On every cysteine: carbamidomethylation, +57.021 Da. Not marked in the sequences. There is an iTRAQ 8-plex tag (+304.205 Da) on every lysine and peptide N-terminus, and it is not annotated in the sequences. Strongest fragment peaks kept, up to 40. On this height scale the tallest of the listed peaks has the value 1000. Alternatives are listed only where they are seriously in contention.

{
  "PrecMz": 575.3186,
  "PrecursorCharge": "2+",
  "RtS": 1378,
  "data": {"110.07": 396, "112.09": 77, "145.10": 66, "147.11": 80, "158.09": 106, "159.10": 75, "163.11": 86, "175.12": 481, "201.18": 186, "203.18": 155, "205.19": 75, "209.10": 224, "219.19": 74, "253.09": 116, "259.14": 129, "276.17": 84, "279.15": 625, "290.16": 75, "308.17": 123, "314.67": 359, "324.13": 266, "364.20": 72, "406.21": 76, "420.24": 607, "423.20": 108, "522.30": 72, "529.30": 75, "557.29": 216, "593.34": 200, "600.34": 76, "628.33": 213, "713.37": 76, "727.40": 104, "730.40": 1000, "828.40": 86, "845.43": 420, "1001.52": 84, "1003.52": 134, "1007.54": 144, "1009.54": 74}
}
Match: DHAVFTR
Posterior probability: 0.99
Runners-up: none in contention
Calculated mass: 1148.6245 Da; Precursor mass error: -1.6 ppm; Cleavages seen: 6 of 6; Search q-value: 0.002; Observed mass: 1148.623 Da; Residues whose order the peaks leave open: none
Assigned peaks: {"y6": 730.40, "b1": 420.24, "y1": 175.12, "imm H": 110.07, "internal HA": 209.10, "b2": 557.29, "b3": 628.33, "y5": 593.34, "y2-17": 259.14, "internal HAV": 308.17, "y1-17": 158.09, "b4": 727.40, "y2": 276.17, "imm R-17": 112.09, "y3-17": 406.21, "a3": 600.34, "y6-17": 713.37, "a2": 529.30, "b4^2": 364.20, "y4": 522.30}

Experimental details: Species: Capra hircus. Enzyme used for proteolysis: trypsin. Acquisition was done on Q Exactive HF.